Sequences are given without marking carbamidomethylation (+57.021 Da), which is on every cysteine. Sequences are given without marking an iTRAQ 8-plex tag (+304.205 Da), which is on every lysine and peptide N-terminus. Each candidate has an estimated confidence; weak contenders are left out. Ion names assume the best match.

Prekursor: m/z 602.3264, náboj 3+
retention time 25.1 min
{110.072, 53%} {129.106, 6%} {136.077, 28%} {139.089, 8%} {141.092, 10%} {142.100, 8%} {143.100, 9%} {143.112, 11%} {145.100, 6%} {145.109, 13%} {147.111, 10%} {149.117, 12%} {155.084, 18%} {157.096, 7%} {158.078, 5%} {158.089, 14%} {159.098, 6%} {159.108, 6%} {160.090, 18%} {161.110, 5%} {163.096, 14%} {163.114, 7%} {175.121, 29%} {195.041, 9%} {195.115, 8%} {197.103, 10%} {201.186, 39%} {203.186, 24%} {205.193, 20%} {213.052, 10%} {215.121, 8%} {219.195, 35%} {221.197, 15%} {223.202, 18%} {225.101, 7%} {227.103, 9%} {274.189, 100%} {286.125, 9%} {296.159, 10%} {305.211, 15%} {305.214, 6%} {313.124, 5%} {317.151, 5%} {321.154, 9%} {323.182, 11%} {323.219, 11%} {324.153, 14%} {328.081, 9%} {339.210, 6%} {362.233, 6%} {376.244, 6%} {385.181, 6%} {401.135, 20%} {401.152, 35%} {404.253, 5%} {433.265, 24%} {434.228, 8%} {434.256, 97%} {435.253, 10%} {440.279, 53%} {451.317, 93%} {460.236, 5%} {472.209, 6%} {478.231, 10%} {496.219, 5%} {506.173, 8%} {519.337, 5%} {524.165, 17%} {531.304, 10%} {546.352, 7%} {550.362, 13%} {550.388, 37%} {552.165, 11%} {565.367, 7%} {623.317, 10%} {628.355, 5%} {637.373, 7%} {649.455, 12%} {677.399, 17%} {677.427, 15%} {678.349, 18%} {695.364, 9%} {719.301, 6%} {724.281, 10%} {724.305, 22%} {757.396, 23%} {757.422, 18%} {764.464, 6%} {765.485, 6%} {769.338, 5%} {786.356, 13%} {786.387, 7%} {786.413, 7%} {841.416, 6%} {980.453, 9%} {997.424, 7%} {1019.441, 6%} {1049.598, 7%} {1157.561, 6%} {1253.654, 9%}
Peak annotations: 451.317 is y1, 677.427 is y3, 339.210 is y3^2, 433.265 is b1, 678.349 is b3, 841.416 is b4, 136.077 is imm. Y, 305.211 is cleaved tag
First choice: QMNYSSLPEK
Chance of being right: 0.90
Modified residues: only the fixed ones
Mass error: -4.2 ppm
Matched intensity: 14%
Bond coverage: 5 of 9
Source protein: RAP2C, member of RAS onco family (A0ABI7W4J8)
Protein positions: 127-136
Order taken from the database: M2-N3, S5-L7, P8-E9

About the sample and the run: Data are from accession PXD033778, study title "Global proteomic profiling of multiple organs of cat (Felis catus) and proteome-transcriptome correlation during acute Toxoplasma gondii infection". Taxon: Felis catus. Sample conditions: time: 7 days post-infection. Proteins were subjected to digestion with trypsin. The spectra were recorded on TripleTOF 5600.